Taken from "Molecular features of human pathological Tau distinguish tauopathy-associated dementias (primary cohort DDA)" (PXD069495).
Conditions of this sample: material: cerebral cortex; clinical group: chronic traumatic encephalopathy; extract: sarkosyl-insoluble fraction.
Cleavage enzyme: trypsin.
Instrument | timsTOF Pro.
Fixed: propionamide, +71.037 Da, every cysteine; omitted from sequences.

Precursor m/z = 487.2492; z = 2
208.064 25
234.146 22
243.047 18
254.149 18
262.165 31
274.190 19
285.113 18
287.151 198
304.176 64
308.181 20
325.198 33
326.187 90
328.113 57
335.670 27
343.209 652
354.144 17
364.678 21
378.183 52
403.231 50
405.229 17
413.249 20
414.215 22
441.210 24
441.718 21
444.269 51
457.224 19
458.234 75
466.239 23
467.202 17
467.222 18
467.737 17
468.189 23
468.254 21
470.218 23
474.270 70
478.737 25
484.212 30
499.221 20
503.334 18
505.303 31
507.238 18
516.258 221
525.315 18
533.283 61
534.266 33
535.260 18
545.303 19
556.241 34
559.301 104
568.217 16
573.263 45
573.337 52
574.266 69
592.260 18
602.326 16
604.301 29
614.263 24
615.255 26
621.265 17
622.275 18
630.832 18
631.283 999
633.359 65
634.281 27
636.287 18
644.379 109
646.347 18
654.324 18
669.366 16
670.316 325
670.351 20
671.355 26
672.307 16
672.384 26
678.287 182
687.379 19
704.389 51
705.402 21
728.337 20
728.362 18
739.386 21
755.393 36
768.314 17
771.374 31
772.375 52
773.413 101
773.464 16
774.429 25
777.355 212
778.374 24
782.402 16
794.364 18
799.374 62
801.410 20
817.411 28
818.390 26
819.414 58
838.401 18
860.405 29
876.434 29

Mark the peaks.
343.21 [y3 +PAR] | 458.23 [y4 +D] | 573.26 [y5 +D] | 670.32 [y6 +P] | 304.18 [b2 +FR] | 516.26 [b4 +PD] | 631.28 [b5 +D] | 728.34 [b6 +P] | 799.37 [b7 +A] | 325.20 [y3-H2O] | 441.21 [y4-NH3] | 556.24 [y5-NH3] | 287.15 [b2-NH3] | 614.26 [b5-NH3] | 771.37 [a7] | 478.74 [p-NH3²⁺] | 328.11 [internal PDD] | 484.21 [internal RPDD]

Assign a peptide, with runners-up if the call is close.
FRPDDPAR (99%)